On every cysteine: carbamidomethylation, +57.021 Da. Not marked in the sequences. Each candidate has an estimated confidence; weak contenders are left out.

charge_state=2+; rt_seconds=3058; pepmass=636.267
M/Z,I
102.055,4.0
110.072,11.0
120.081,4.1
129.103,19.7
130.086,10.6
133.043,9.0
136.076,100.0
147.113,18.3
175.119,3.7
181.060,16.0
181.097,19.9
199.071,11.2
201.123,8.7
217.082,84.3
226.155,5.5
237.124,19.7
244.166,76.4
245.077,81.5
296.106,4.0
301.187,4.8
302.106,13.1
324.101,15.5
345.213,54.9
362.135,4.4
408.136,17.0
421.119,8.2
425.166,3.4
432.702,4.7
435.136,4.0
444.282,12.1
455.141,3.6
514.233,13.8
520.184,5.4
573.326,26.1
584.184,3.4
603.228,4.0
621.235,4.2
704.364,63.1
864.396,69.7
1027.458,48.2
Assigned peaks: Imm-E = 102.055 | y1-H2O = 129.103 | y1-NH3 = 130.086 | Imm-C(cam) = 133.043 | Imm-Y = 136.076 | y1 = 147.113 | int(VT) = 201.123 | a2 = 217.082 | y2-H2O = 226.155 | y2 = 244.166 | b2 = 245.077 | int(YC-CO) = 296.106 | int(YC) = 324.101 | y3 = 345.213 | b3 = 408.136 | int(CME) = 421.119 | y7++ = 432.702 | y4 = 444.282 | int(YCM) = 455.141 | y8++ = 514.233 | y5 = 573.326 | int(EYCM) = 584.184 | y6 = 704.364 | y7 = 864.396 | y8 = 1027.458
Sequence: N(+0.98)EYCMEVTPK [98%]
Share of listed intensity explained: 86%
Backbone bonds with an ion: 8 of 9
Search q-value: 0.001
Neutral mass: 1270.519 Da

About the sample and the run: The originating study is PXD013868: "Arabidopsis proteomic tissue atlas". The analysed material came from Arabidopsis thaliana. Recorded for this sample: strain: Columbia-0; genotype: wild type. Protease used: trypsin. Spectra were acquired by HCD fragmentation; the instrument was Q Exactive HF.